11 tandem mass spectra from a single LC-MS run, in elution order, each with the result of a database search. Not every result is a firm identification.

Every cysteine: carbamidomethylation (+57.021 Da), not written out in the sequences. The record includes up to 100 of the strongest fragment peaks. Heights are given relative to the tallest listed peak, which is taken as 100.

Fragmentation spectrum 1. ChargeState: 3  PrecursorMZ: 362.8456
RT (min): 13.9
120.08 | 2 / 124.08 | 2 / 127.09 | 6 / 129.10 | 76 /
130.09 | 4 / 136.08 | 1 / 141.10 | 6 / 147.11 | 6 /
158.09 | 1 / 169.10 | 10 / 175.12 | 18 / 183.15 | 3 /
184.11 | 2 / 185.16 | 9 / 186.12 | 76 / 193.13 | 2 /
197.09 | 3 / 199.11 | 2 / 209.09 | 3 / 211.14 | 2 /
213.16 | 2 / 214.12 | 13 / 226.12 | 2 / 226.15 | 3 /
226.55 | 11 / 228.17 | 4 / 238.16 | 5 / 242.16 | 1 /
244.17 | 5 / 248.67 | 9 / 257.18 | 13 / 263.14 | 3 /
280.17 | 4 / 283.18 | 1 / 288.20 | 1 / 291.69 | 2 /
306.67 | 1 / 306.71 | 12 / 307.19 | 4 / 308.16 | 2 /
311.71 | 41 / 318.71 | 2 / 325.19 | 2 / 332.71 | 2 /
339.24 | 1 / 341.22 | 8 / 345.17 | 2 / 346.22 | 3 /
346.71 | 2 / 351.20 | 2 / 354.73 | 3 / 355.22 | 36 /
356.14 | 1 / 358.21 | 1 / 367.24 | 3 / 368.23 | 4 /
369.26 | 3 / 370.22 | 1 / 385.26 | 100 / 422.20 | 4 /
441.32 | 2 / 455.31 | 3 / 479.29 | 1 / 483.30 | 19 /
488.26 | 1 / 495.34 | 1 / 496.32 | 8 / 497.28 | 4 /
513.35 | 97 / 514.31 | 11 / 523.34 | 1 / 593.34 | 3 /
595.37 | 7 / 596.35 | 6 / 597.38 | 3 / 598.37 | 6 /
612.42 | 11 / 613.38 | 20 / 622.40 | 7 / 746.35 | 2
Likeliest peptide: DKPEEHGFK, 60%
What each peak is: 120.08 imm F, 129.10 y1-H2O, 130.09 y1-NH3, 147.11 y1, 226.12 b2-H2O, 351.20 y3, 422.20 y7^2, 488.26 y4, 746.35 y6

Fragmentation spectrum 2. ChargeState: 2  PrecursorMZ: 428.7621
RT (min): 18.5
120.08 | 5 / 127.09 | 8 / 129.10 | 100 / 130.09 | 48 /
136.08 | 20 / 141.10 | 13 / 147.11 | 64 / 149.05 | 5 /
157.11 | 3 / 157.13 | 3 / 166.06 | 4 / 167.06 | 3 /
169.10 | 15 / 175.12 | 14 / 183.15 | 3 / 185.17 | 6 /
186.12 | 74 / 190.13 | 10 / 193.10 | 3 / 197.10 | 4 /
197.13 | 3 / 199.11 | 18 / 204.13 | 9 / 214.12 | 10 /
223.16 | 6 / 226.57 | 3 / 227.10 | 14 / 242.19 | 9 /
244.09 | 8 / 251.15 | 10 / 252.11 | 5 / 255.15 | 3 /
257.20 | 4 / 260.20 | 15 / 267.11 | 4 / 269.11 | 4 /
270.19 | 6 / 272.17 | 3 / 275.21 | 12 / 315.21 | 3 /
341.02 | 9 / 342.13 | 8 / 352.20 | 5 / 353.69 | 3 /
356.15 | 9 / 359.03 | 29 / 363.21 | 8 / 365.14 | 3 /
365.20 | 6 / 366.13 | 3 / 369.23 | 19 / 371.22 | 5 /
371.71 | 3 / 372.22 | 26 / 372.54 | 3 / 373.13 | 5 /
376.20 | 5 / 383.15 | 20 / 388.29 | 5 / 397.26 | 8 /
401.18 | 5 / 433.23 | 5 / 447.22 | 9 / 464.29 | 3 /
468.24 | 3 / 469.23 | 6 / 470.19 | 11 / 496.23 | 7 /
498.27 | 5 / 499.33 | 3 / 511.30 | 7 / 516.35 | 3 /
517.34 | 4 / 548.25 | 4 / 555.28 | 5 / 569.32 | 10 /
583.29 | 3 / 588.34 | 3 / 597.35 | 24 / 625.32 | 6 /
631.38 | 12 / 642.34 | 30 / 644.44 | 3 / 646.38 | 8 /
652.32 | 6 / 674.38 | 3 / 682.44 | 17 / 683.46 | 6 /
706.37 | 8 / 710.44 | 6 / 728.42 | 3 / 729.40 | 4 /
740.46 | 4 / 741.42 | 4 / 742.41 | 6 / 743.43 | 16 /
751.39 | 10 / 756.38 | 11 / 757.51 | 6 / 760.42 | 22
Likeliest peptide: LPEEIKK, 45% or IPEELKK, 45%
What each peak is, taking the likeliest candidate: 129.10 y1-H2O, 130.09 y1-NH3, 147.11 y1, 183.15 a2, 257.20 y2-H2O, 275.21 y2, 372.22 y6^2, 388.29 y3, 469.23 b4, 517.34 y4, 646.38 y5, 743.43 y6

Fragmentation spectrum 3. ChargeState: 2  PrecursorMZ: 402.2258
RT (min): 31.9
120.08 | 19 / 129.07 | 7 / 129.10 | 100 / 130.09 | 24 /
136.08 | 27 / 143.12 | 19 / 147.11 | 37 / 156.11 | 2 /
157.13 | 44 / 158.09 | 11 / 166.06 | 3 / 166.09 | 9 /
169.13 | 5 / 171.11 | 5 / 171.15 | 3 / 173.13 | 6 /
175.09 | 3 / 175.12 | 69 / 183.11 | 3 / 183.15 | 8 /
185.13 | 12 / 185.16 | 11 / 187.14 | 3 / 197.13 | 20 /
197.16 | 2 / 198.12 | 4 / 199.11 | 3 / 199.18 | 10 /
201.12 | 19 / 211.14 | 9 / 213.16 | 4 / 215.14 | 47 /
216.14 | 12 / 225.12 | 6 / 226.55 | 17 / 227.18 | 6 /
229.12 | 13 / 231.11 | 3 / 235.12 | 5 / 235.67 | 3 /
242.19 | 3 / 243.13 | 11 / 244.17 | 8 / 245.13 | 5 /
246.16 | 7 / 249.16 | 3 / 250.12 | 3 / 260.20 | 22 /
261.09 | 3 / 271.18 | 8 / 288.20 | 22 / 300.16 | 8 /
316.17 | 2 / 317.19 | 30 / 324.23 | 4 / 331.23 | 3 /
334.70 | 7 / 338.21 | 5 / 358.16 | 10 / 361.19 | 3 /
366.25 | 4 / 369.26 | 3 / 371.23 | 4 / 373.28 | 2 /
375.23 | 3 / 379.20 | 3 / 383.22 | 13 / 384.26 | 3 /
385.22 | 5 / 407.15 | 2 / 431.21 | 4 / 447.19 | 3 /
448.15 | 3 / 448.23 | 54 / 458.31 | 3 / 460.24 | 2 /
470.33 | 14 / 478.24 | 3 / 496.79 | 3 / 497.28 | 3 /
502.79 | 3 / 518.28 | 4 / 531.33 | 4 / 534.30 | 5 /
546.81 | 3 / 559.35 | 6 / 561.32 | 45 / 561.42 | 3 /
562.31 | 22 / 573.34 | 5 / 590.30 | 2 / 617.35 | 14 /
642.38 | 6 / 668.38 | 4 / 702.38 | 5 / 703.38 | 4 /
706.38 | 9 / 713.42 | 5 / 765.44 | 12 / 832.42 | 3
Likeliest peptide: EIIMAAR, 80%
What each peak is: 158.09 y1-NH3, 175.12 y1, 215.14 a2, 225.12 b2-H2O, 243.13 b2, 246.16 y2, 300.16 y3-NH3, 316.17 internal IMA, 317.19 y3, 338.21 b3-H2O, 431.21 y4-NH3, 448.23 y4, 561.32 y5
Probably co-isolated: LSKYNEPLLK [z=3] - 147.11 y1, 201.12 b2, 260.20 y2, 373.28 y3, 470.33 y4, 713.42 y6, 832.42 b7

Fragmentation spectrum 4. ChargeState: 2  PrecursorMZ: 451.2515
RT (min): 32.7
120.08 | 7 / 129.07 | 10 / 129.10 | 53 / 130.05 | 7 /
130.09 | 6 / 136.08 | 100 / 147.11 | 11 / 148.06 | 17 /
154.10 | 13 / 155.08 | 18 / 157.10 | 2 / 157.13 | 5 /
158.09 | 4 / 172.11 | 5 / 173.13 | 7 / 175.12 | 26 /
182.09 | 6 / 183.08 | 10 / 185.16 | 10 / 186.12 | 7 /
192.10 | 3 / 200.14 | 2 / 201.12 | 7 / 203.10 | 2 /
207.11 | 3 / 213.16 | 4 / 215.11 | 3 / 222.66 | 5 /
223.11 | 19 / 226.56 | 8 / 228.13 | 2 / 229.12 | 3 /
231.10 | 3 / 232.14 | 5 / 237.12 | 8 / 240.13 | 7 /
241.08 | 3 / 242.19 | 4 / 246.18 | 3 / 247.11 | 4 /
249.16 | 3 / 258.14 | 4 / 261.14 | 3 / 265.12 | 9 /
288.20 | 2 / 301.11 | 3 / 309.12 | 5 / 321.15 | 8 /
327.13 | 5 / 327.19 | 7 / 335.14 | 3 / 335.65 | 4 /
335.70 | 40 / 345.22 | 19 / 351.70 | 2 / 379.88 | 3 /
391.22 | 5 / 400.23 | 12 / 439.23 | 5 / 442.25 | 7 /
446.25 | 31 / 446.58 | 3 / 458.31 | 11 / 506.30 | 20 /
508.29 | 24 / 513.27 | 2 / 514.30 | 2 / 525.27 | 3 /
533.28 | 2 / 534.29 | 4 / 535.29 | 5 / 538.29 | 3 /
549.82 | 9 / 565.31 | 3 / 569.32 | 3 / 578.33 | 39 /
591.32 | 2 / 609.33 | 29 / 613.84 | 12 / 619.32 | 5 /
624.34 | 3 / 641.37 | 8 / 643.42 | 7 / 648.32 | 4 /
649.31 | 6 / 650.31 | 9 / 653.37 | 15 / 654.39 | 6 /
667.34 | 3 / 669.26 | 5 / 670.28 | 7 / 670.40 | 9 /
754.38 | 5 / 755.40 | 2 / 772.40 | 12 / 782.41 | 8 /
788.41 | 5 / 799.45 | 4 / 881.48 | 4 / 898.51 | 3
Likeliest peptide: none found

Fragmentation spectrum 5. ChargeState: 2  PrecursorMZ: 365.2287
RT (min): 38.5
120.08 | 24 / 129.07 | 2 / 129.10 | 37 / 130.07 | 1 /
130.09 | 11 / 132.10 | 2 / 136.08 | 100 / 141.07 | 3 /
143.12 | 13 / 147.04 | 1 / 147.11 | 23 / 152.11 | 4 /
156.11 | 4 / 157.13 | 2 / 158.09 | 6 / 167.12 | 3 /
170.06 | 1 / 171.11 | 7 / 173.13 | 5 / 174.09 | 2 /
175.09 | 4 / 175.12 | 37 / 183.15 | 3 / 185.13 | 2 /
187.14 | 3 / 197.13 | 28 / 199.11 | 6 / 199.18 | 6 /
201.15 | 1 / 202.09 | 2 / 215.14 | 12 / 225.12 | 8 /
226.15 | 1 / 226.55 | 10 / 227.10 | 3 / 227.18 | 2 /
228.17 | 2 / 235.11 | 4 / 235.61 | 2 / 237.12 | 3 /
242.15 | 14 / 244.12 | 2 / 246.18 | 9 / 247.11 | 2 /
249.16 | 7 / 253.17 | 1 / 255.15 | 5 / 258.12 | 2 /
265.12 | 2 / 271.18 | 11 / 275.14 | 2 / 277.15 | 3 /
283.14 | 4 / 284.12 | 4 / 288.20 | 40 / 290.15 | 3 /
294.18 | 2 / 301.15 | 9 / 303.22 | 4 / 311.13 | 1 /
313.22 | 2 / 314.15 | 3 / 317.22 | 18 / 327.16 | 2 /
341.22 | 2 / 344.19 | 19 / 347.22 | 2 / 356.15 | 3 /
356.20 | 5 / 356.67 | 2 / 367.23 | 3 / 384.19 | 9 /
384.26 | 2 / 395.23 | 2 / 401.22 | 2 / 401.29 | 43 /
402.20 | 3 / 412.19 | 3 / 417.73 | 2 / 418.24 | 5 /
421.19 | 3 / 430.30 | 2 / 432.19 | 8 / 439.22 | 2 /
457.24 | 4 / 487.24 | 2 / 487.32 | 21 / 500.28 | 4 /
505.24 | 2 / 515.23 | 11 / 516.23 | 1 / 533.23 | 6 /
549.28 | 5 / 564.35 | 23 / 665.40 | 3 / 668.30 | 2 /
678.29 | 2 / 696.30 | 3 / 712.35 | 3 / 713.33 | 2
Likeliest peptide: ELGLAVK, 85%
Precursor mass error: -0.5 ppm | Bond coverage: 5 of 6 | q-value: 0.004 | Protein's organism: Fervidobacterium pennivorans
What each peak is: 129.10 y1-H2O, 130.09 y1-NH3, 147.11 y1, 215.14 a2, 225.12 b2-H2O, 228.17 y2-H2O, 246.18 y2, 317.22 y3, 395.23 b4-H2O, 430.30 y4, 487.32 y5

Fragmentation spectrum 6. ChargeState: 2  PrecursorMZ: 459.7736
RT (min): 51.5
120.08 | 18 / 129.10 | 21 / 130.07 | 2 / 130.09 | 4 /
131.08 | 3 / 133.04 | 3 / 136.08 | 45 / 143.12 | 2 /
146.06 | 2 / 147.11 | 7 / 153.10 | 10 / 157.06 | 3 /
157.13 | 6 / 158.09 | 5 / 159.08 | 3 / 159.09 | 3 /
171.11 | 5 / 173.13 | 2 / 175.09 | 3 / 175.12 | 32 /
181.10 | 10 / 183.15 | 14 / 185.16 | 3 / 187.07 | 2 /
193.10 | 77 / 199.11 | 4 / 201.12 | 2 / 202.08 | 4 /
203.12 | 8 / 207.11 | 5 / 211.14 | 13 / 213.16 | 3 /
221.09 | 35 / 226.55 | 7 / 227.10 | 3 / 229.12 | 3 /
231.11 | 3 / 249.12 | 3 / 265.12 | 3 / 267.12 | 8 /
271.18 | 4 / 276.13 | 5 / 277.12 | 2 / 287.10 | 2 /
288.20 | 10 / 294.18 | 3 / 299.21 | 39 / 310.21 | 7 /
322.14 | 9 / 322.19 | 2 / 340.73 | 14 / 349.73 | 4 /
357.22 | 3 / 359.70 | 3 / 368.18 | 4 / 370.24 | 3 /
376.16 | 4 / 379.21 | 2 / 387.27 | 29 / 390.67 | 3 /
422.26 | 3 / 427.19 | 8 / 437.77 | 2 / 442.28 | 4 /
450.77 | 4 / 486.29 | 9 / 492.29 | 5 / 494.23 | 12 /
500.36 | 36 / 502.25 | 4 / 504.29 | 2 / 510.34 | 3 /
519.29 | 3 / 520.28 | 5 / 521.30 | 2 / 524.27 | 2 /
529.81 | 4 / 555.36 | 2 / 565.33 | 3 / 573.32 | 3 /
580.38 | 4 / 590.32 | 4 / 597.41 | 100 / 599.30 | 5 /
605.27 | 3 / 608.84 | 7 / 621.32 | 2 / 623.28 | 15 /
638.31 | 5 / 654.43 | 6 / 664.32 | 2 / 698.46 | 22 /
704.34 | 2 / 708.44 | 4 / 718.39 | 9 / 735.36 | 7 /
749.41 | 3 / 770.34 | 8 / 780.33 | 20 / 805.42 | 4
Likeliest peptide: GYTPLVIR, 95%
Precursor mass error: -0.9 ppm | Bond coverage: 6 of 7 | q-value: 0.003 | Protein's organism: Fervidobacterium pennivorans
What each peak is: 136.08 imm Y, 158.09 y1-NH3, 171.11 internal TP-CO, 175.12 y1, 181.10 internal TP-H2O, 183.15 internal PL-CO, 185.16 internal LV-CO, 193.10 a2, 199.11 internal TP, 211.14 internal PL, 213.16 internal LV, 221.09 b2, 265.12 internal YT, 271.18 y2-NH3, 288.20 y2, 299.21 y5^2, 310.21 internal PLV, 322.14 b3, 340.73 y6-H2O^2, 349.73 y6^2, 370.24 y3-NH3, 387.27 y3, 422.26 y7-H2O^2, 450.77 prec-H2O^2, 500.36 y4, 580.38 y5-NH3, 597.41 y5, 698.46 y6

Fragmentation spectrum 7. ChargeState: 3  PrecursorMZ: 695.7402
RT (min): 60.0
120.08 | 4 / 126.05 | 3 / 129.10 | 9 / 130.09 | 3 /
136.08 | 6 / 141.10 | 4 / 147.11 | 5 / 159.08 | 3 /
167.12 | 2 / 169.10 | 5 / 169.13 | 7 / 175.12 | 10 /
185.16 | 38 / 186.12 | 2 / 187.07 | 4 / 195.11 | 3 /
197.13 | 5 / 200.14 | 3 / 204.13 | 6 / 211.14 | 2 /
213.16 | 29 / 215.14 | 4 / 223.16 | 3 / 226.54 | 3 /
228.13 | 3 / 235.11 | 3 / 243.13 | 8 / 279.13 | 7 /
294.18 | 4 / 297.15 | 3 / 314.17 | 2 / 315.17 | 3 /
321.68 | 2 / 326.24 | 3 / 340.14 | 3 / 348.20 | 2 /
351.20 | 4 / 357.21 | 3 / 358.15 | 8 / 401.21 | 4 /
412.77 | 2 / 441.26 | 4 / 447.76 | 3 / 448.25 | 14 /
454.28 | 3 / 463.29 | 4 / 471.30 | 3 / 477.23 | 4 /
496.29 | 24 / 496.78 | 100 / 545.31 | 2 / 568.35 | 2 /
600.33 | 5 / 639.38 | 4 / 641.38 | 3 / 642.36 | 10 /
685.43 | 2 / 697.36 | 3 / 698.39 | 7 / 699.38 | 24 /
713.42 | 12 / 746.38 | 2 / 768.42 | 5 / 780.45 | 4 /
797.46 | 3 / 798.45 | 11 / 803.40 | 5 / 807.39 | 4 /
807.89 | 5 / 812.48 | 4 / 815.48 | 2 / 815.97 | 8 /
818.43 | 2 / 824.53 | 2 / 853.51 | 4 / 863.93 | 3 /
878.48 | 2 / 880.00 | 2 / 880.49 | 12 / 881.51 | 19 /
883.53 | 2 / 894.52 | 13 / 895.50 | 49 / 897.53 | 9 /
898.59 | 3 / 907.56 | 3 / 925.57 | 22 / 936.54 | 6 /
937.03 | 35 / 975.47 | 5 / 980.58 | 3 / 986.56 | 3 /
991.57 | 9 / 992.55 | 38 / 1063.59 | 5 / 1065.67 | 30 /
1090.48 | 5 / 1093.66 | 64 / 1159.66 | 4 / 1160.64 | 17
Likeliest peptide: unknown

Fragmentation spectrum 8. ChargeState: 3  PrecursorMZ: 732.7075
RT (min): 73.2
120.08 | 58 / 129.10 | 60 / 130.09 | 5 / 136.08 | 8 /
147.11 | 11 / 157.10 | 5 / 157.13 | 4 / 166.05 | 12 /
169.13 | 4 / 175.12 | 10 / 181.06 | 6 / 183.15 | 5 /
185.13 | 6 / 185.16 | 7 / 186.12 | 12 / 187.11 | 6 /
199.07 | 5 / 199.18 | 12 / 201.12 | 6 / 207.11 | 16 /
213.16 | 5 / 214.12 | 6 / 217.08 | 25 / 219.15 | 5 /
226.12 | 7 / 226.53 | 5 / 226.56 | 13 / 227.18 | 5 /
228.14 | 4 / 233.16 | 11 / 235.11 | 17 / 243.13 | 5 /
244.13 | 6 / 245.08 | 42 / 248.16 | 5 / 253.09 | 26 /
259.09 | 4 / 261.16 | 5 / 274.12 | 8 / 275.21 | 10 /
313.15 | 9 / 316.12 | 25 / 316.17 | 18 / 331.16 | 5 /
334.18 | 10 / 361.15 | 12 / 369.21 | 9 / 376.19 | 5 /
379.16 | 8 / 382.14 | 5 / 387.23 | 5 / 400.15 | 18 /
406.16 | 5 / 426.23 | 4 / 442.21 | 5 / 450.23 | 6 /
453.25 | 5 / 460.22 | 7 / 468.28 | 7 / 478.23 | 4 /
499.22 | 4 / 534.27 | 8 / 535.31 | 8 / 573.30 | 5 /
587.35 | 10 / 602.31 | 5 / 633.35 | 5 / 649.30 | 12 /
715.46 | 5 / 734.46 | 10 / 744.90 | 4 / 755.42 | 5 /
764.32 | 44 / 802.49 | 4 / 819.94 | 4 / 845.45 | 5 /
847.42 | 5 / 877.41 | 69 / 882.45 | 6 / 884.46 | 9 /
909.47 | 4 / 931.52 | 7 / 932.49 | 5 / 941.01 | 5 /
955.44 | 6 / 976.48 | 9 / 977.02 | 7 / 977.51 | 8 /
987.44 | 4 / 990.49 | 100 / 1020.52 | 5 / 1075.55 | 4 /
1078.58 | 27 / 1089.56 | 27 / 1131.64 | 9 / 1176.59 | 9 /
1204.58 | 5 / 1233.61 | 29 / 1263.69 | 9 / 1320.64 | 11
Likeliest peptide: no peptide assigned

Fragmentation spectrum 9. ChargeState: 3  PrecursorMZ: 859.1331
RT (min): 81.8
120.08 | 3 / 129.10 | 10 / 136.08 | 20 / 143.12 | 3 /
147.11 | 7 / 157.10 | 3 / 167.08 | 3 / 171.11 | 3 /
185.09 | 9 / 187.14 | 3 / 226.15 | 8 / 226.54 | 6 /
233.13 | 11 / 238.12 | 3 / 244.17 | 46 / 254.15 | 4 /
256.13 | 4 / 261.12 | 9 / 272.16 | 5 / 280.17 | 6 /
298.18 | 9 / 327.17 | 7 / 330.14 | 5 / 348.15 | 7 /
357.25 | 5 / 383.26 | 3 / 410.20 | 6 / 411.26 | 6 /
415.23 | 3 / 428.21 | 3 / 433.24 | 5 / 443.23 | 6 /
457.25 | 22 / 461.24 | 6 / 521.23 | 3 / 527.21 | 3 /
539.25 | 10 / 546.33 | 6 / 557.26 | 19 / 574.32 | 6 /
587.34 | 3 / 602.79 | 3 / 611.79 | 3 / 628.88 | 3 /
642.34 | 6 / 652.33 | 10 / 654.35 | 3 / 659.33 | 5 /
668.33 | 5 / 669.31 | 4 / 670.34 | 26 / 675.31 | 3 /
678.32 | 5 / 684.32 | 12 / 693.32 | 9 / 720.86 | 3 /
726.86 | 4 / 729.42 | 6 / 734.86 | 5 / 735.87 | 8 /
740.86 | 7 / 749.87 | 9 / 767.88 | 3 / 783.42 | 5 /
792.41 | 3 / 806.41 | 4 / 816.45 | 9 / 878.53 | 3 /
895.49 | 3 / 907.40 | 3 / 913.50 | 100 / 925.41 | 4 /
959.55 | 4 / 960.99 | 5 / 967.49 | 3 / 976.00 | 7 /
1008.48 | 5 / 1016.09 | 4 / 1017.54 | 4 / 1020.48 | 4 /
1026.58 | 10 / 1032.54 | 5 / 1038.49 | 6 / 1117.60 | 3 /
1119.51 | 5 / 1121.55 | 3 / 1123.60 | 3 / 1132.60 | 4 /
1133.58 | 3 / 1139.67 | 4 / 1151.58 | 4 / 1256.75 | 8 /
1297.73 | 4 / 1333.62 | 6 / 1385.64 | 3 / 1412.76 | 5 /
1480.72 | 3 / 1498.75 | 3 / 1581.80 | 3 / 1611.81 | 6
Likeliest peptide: DGTDGVIYAIGSAVPHALKAHEILK, 40%
What each peak is: 129.10 y1-H2O, 136.08 imm Y, 147.11 y1, 187.14 y3^2, 527.21 b6-H2O, 628.88 y11^2, 959.55 y18^2, 1016.09 y19^2, 1256.75 y11

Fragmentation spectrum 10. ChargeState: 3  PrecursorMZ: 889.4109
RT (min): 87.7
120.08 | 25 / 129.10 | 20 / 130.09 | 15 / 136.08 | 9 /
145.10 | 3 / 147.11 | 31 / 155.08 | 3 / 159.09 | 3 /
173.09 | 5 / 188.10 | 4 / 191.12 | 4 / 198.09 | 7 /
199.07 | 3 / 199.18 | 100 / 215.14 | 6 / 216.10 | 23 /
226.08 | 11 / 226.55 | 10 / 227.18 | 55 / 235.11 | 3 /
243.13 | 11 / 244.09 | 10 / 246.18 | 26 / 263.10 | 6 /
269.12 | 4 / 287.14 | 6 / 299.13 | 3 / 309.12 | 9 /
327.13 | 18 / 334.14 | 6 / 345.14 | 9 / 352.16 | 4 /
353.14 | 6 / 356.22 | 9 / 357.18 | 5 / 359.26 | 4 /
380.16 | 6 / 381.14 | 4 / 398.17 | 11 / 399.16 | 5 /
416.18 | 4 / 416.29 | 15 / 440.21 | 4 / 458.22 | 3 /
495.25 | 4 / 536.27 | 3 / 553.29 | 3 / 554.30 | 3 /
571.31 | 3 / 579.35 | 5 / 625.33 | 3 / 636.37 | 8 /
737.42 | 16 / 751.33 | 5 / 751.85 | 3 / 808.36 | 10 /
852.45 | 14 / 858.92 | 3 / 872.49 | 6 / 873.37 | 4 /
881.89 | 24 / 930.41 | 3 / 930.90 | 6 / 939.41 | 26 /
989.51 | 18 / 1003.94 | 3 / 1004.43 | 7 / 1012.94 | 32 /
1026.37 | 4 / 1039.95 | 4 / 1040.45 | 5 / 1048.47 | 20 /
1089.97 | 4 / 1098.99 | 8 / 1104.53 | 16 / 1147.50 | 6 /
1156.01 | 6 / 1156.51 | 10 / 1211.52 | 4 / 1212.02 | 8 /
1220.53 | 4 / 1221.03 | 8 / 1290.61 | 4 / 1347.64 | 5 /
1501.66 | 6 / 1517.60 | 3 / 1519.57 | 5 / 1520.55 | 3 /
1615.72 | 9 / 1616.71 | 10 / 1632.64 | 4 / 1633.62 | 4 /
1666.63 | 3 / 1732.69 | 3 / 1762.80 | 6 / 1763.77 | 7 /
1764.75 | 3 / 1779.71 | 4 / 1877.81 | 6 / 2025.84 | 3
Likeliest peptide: no peptide assigned

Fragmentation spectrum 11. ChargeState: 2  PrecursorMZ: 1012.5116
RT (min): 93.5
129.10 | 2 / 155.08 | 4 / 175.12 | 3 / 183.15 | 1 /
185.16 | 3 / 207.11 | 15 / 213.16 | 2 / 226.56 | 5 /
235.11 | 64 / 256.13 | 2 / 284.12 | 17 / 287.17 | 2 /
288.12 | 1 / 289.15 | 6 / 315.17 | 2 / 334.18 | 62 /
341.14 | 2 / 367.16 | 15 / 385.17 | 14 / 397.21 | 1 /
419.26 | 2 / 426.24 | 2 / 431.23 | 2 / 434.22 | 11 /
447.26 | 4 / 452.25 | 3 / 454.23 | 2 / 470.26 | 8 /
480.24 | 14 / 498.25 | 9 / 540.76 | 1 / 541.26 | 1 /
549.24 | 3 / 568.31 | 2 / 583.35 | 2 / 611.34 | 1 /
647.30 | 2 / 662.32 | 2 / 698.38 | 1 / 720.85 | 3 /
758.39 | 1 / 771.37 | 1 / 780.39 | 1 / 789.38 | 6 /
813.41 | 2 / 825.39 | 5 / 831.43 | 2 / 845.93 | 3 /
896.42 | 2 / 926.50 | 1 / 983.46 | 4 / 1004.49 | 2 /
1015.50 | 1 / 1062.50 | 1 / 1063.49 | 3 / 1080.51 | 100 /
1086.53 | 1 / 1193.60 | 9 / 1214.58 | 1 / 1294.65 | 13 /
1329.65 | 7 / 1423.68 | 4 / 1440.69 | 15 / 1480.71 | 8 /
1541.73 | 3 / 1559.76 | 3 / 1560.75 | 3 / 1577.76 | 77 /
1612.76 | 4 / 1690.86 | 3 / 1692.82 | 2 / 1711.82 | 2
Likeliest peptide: no confident match

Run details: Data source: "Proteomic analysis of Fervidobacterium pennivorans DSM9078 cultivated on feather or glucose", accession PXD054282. The sample analysed here came from Fervidobacterium pennivorans DSM 9078. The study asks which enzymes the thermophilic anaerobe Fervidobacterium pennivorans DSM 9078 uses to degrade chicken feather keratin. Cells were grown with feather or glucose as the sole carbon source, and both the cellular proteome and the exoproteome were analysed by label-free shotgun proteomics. Experimental condition: strain: DSM 9078; genome: CP003260. Protease: trypsin. Run on Orbitrap Exploris 480.